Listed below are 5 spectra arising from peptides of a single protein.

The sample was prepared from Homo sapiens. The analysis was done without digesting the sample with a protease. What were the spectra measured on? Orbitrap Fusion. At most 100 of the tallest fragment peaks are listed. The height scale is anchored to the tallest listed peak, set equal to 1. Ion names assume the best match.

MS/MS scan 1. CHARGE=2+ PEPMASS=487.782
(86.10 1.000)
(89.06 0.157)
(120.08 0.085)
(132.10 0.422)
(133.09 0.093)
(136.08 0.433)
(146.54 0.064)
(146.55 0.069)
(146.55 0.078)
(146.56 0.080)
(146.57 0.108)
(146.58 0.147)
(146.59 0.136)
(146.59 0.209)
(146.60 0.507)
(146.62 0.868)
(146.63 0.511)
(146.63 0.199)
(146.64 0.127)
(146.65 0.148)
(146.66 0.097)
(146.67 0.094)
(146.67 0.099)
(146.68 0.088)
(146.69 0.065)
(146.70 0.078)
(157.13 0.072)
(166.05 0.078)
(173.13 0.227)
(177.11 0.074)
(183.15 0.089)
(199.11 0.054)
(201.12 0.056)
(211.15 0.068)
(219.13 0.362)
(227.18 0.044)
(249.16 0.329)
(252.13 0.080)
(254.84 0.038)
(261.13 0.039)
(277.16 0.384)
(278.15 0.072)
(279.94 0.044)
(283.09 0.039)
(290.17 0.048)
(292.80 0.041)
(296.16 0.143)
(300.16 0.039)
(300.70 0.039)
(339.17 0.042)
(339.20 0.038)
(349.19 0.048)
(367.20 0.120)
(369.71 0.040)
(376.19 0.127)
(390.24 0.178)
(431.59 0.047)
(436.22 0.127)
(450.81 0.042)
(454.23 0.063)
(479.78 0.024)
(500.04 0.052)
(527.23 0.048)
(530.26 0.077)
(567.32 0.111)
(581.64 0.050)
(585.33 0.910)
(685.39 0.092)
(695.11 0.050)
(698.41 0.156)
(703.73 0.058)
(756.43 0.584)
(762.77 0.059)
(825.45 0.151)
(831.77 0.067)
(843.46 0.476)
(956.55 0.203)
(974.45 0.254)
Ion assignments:
| m/z | ion |
|---|---|
| 86.10 | immonium L/I |
| 585.33 | y6 |
| 756.43 | b7 |
| 843.46 | b8 |
| 136.08 | immonium Y |
| 132.10 | y1 |
| 277.16 | b2 |
| 219.13 | y2 |
| 249.16 | a2 |
| 390.24 | b3 |
| 698.41 | y7 |
| 825.45 | b8-H2O |
| 296.16 | internal PPT |
| 367.20 | internal PPTA |
| 567.32 | y6-H2O |
| 685.39 | b6 |
| 183.15 | internal LP-CO |
| 278.15 | internal PPT-H2O |
| 211.15 | internal LP |
| 454.23 | internal PPTAS |
| 201.12 | y2-H2O |
| 199.11 | internal PT |
| 290.17 | y3 |
| 227.18 | internal LL |
ID: YLLPPTASI (0.99)

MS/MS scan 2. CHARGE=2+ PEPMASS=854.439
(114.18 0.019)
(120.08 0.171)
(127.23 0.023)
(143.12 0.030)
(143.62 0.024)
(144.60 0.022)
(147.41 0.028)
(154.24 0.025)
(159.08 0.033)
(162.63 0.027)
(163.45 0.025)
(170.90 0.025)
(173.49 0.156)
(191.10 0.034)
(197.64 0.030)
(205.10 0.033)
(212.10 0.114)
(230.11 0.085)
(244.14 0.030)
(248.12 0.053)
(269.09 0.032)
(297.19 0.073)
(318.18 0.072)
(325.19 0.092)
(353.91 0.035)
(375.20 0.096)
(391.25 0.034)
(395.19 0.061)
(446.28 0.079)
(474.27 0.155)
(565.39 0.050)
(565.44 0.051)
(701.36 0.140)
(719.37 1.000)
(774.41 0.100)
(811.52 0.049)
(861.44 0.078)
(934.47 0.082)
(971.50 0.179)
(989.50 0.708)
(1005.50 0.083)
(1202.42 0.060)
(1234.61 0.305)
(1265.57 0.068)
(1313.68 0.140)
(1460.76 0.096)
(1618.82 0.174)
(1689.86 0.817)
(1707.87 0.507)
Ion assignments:
| m/z | ion |
|---|---|
| 719.37 | y8 |
| 989.50 | b10 |
| 1707.87 | p |
| 1234.61 | y13 |
| 971.50 | b10-H2O |
| 1618.82 | b17 |
| 120.08 | immonium F |
| 474.27 | b5 |
| 1313.68 | b14 |
| 701.36 | y8-H2O |
| 212.10 | internal PGG |
| 774.41 | b8 |
| 375.20 | b4 |
| 1460.76 | b15 |
| 325.19 | internal PGGL |
| 230.11 | y3-H2O |
| 1005.50 | y11 |
| 934.47 | y10 |
| 446.28 | a5 |
| 861.44 | b9 |
| 318.18 | b3 |
| 395.19 | y4 |
| 248.12 | y3 |
| 191.10 | y2 |
| 205.10 | internal FG |
| 159.08 | internal AS |
| 143.12 | a2 |
ID: GLFGVTQASQPGGLFGTA (0.99)

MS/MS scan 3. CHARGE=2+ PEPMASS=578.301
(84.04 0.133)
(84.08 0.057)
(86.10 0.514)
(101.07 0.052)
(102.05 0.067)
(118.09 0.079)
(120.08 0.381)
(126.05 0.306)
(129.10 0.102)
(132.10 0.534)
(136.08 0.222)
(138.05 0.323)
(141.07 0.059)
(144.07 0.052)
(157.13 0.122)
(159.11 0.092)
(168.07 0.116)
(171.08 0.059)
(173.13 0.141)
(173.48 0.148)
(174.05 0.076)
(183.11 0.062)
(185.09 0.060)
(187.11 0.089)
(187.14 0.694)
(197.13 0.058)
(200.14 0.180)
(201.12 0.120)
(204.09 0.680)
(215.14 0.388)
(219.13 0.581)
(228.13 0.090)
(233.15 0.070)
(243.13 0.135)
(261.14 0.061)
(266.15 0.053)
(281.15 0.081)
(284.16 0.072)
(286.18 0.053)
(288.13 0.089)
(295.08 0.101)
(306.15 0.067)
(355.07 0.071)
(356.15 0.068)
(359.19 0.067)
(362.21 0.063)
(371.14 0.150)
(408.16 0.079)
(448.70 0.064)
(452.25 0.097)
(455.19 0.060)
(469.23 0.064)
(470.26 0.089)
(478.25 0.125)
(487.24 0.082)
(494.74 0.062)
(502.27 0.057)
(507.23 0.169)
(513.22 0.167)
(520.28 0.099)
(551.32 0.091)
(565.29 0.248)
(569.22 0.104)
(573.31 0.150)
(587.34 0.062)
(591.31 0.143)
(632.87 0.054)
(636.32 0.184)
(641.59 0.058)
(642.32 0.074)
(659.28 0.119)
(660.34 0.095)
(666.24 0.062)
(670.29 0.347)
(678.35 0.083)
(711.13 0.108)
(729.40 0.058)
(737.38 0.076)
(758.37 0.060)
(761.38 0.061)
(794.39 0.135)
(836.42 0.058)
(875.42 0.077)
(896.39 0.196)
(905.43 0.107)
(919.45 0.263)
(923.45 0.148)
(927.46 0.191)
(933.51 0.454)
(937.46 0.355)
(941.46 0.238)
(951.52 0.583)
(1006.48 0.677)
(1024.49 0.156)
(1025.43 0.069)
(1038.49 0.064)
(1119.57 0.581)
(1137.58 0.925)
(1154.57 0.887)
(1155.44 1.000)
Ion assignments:
| m/z | ion |
|---|---|
| 187.14 | a2 |
| 1006.48 | b11-H2O |
| 219.13 | y2 |
| 132.10 | y1 |
| 86.10 | immonium L/I |
| 215.14 | b2 |
| 120.08 | immonium F |
| 937.46 | b10 |
| 919.45 | b10-H2O |
| 565.29 | y6 |
| 941.46 | y10 |
| 636.32 | y7 |
| 1024.49 | b11 |
| 573.31 | b6-H2O |
| 923.45 | y10-H2O |
| 591.31 | b6 |
| 794.39 | y9 |
| 478.25 | y5 |
| 201.12 | y2-H2O |
| 520.28 | b5 |
| 660.34 | b7-H2O |
| 288.13 | internal FGT-H2O |
| 678.35 | b7 |
| 359.19 | y4-H2O |
| 306.15 | internal FGT |
| 362.21 | b3 |
| 761.38 | b8-H2O |
| 836.42 | b9 |
| 197.13 | b2-H2O |
| 502.27 | b5-H2O |
ID: TLFGTASTGTSL (0.99)

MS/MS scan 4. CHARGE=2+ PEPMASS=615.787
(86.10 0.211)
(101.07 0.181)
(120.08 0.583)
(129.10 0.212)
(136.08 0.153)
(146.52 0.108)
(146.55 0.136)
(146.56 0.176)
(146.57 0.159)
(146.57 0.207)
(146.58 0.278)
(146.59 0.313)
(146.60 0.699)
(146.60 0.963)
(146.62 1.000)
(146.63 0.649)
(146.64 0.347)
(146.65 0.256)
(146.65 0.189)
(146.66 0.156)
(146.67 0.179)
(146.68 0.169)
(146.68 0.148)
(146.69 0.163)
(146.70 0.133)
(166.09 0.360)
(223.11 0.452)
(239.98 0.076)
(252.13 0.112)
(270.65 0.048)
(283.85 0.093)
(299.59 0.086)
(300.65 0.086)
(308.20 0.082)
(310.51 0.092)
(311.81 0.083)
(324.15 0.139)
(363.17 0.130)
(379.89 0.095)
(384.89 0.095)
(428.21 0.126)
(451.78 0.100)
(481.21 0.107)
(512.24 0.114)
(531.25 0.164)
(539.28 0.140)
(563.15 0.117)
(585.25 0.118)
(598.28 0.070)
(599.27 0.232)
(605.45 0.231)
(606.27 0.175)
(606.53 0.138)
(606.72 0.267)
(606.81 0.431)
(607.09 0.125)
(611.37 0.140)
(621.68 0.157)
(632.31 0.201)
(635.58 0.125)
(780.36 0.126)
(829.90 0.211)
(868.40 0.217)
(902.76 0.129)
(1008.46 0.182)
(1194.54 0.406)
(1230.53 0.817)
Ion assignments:
| m/z | ion |
|---|---|
| 120.08 | immonium F |
| 223.11 | y2 |
| 166.09 | y1 |
| 599.27 | y6 |
| 868.40 | y9 |
| 632.31 | b6 |
| 1008.46 | b10 |
| 101.07 | immonium Q |
| 531.25 | b5 |
| 324.15 | y3 |
| 363.17 | b3 |
| 512.24 | y5 |
ID: FSQPATSTSTGF (0.99)

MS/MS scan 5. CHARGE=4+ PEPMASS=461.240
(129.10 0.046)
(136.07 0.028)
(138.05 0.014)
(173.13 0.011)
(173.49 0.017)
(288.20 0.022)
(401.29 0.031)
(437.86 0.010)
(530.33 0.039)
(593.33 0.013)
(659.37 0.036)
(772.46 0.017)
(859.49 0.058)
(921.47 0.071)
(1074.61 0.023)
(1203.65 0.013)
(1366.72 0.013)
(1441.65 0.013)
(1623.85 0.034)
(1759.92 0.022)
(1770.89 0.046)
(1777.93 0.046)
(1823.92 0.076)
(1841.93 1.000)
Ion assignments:
| m/z | ion |
|---|---|
| 1841.93 | p |
| 921.47 | p 2+ |
| 859.49 | y7 |
| 1770.89 | y14 |
| 530.33 | y4 |
| 659.37 | y5 |
| 1623.85 | y13 |
| 401.29 | y3 |
| 136.07 | immonium Y |
| 1074.61 | y9 |
| 288.20 | y2 |
| 772.46 | y6 |
| 593.33 | y10-H2O 2+ |
| 1203.65 | y10 |
| 1441.65 | b12 |
| 1366.72 | y11 |
ID: AM[+15.9949]KEYESKSLEELRL (0.99)

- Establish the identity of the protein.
  Nuclear pore complex protein Nup98-Nup96 (NUP98, P52948).